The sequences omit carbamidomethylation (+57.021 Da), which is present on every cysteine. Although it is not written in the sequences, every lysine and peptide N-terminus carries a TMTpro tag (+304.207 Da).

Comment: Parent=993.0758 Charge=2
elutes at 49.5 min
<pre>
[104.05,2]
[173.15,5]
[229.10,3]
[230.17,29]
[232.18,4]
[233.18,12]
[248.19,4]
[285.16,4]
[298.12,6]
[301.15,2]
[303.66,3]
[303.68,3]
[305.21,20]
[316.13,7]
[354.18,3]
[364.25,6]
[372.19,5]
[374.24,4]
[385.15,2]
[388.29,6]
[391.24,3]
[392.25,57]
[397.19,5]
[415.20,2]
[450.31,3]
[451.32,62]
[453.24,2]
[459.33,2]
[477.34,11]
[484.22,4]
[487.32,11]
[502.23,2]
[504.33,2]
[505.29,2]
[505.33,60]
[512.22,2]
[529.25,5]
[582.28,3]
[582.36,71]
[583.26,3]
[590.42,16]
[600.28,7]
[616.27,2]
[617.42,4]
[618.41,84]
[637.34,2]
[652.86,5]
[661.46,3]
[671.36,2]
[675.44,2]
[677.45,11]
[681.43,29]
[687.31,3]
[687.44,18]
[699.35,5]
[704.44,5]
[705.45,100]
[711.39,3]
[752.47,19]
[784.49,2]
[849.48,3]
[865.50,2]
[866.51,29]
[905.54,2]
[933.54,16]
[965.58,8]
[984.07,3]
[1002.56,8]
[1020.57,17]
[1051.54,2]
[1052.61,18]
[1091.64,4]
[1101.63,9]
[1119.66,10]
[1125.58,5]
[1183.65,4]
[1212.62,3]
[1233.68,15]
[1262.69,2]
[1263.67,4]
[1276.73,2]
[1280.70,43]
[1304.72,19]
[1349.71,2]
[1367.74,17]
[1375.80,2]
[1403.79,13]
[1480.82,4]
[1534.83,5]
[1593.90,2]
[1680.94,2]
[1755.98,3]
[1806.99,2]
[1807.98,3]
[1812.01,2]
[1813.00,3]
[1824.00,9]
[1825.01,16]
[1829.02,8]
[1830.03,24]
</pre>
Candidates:
1. SLLSPMSVNAVMK (confidence 99%)
Modified residues: only the fixed ones
Elemental formula: C75[13C]14H155N17[15N]4O24S2
Calculated mass: 1984.1346 Da
Precursor mass error: +1.2 ppm
Protein: T-complex protein 1 subunit delta (CCT4, P50991)
Protein positions: 181-193
Species: Homo sapiens
Peptide ends: one end was not made by the enzyme
Order not shown by the fragments: none
Explained peaks: y1 = 451.32; y2 = 582.36; y3 = 681.43; y4 = 752.47; y5 = 866.51; y6 = 965.58; y7 = 1052.61; y8 = 1183.65; y9 = 1280.70; y10 = 1367.74; y11 = 1480.82; y12 = 1593.90; b1 = 392.25; b2 = 505.33; b3 = 618.41; b4 = 705.45; b6 = 933.54; b7 = 1020.57; b9 = 1233.68; b10 = 1304.72; b11 = 1403.79; b12 = 1534.83; y5-NH3 = 849.48; y9-H2O = 1262.69; y9-NH3 = 1263.67; y10-H2O = 1349.71; b2-H2O = 487.32; b4-H2O = 687.44; b5-H2O = 784.49; b7-H2O = 1002.56; b8-H2O = 1101.63; a1 = 364.25; a2 = 477.34; a3 = 590.42; a4 = 677.45; a6 = 905.54; a10 = 1276.73; a11 = 1375.80; parent-H2O²⁺ = 984.07; internal PM = 229.10; internal VNA = 285.16; internal SPM-H2O = 298.12; internal SVN = 301.15; internal SPM = 316.13; internal SVNA = 372.19; internal PMSV = 415.20; internal PMSVN = 529.25; internal PMSVNA = 600.28; immonium M = 104.05; whole tag = 305.21

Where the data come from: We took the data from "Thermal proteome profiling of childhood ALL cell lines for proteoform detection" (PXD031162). Organism(s): Homo sapiens. The sample: material: cells; health: childhood B cell precursor acute lymphoblastic leukemia; extract: soluble protein after heat treatment; fraction: 56. enzyme=trypsin. Measured on Q Exactive HF (HCD).